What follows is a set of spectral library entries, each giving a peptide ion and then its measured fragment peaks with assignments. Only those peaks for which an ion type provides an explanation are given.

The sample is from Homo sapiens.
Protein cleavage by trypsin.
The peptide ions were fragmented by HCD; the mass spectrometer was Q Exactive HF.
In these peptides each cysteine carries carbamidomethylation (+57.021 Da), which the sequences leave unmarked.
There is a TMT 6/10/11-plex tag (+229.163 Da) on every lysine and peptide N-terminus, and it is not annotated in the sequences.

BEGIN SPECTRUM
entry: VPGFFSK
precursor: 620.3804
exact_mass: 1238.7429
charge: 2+
mass: 120.081, intensity: 9, ann: imm(F)
mass: 230.170, intensity: 100, ann: whole tag
mass: 301.244, intensity: 18, ann: a1
mass: 302.150, intensity: 4, ann: internal PGF
mass: 329.238, intensity: 12, ann: b1
mass: 359.249, intensity: 2, ann: y1-17
mass: 376.276, intensity: 60, ann: y1
mass: 463.308, intensity: 7, ann: y2
mass: 610.376, intensity: 5, ann: y3
mass: 757.444, intensity: 3, ann: y4
mass: 814.465, intensity: 4, ann: y5
mass: 911.519, intensity: 17, ann: y6
END SPECTRUM
Certainty: confident, 99%

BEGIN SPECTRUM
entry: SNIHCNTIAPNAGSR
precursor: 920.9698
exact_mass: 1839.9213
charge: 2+
mass: 110.072, intensity: 25, ann: imm(H)
mass: 112.087, intensity: 6, ann: imm(R-17)
mass: 158.092, intensity: 7, ann: y1-17
mass: 175.119, intensity: 25, ann: y1
mass: 212.103, intensity: 16, ann: internal PN
mass: 230.170, intensity: 50, ann: whole tag
mass: 275.081, intensity: 10, ann: internal CN
mass: 283.140, intensity: 11, ann: internal APN
mass: 289.207, intensity: 12, ann: a1
mass: 298.097, intensity: 11, ann: internal HC
mass: 317.202, intensity: 38, ann: b1
mass: 340.161, intensity: 5, ann: internal PNAG
mass: 354.177, intensity: 6, ann: internal APNA
mass: 373.183, intensity: 5, ann: y4-17
mass: 376.128, intensity: 9, ann: internal CNT
mass: 390.209, intensity: 8, ann: y4
mass: 403.250, intensity: 21, ann: a2
mass: 413.234, intensity: 5, ann: b2-18
mass: 431.245, intensity: 100, ann: b2
mass: 487.225, intensity: 11, ann: y5-17
mass: 516.334, intensity: 59, ann: a3
mass: 519.753, intensity: 15, ann: b7-18^2
mass: 528.758, intensity: 12, ann: b7^2
mass: 544.329, intensity: 48, ann: b3
mass: 584.278, intensity: 14, ann: y6-17
mass: 601.305, intensity: 43, ann: y6
mass: 653.392, intensity: 18, ann: a4
mass: 655.315, intensity: 7, ann: y7-17
mass: 672.342, intensity: 32, ann: y7
mass: 681.388, intensity: 30, ann: b4
mass: 785.427, intensity: 14, ann: y8
mass: 841.418, intensity: 6, ann: b5
mass: 886.474, intensity: 16, ann: y9
mass: 955.463, intensity: 10, ann: b6
mass: 983.490, intensity: 7, ann: y10-17
mass: 1000.517, intensity: 19, ann: y10
mass: 1028.513, intensity: 5, ann: a7
mass: 1038.501, intensity: 11, ann: b7-18
mass: 1056.508, intensity: 14, ann: b7
mass: 1143.522, intensity: 7, ann: y11-17
mass: 1160.548, intensity: 27, ann: y11
mass: 1169.591, intensity: 8, ann: b8
mass: 1240.627, intensity: 5, ann: b9
mass: 1241.628, intensity: 6, ann: b9 M+1
mass: 1297.605, intensity: 28, ann: y12
END SPECTRUM
Certainty: confident, 99%

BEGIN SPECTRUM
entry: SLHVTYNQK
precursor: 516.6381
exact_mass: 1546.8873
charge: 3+
mass: 110.072, intensity: 100, ann: imm(H)
mass: 136.076, intensity: 20, ann: imm(Y)
mass: 173.128, intensity: 2, ann: internal VT-28
mass: 201.123, intensity: 3, ann: internal VT
mass: 230.170, intensity: 52, ann: whole tag
mass: 237.123, intensity: 12, ann: internal TY-28
mass: 237.134, intensity: 2, ann: internal HV
mass: 265.118, intensity: 2, ann: internal TY
mass: 284.176, intensity: 42, ann: b3^2
mass: 289.207, intensity: 4, ann: a1
mass: 317.202, intensity: 30, ann: b1
mass: 333.710, intensity: 5, ann: b4^2
mass: 375.229, intensity: 16, ann: b5-18^2
mass: 376.276, intensity: 33, ann: y1
mass: 384.234, intensity: 7, ann: b5^2
mass: 402.291, intensity: 18, ann: a2
mass: 412.275, intensity: 5, ann: b2-18
mass: 430.286, intensity: 88, ann: b2
mass: 486.324, intensity: 3, ann: y2-18
mass: 487.308, intensity: 8, ann: y2-17
mass: 504.334, intensity: 14, ann: y2
mass: 539.351, intensity: 22, ann: a3
mass: 567.345, intensity: 55, ann: b3
mass: 601.351, intensity: 6, ann: y3-17
mass: 618.377, intensity: 18, ann: y3
mass: 638.419, intensity: 2, ann: a4
mass: 666.414, intensity: 3, ann: b4
mass: 749.451, intensity: 2, ann: b5-18
mass: 764.414, intensity: 3, ann: y4-17
mass: 781.440, intensity: 11, ann: y4
mass: 865.460, intensity: 2, ann: y5-17
mass: 882.488, intensity: 7, ann: y5
END SPECTRUM
Certainty: confident, 99%